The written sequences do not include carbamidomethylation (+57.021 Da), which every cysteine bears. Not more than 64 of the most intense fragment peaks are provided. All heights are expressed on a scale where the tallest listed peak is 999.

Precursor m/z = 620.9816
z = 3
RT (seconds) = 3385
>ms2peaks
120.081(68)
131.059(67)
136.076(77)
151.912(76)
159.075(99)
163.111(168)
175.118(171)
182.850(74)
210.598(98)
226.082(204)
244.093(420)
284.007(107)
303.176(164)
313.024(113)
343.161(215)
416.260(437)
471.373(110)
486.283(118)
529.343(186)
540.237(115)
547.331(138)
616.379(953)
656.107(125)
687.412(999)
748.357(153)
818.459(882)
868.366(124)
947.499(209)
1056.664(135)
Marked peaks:
* 175.118 = y1+ +R
* 303.176 = y2+ +Q
* 416.260 = y3+ +L
* 529.343 = y4+ +L
* 616.379 = y5+ +S
* 687.412 = y6+ +A
* 818.459 = y7+ +M
* 947.499 = y8+ +E
* 244.093 = b2+ +NE
* 343.161 = b3+ +V
* 226.082 = b2-H2O+
* 540.237 = b5-H2O+
* 159.075 = int(AS)
Interpretation: NEVQSLNQEMASLLQR with an M+1 precursor, probability 90%
Chemical formula: C76H130N24O28S; Share of listed intensity explained: 74%; Residues whose order the peaks leave open: N1-E2, Q4-Q8

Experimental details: The sample originates from Homo sapiens. Proteins were proteolysed with trypsin. Fragmentation: HCD.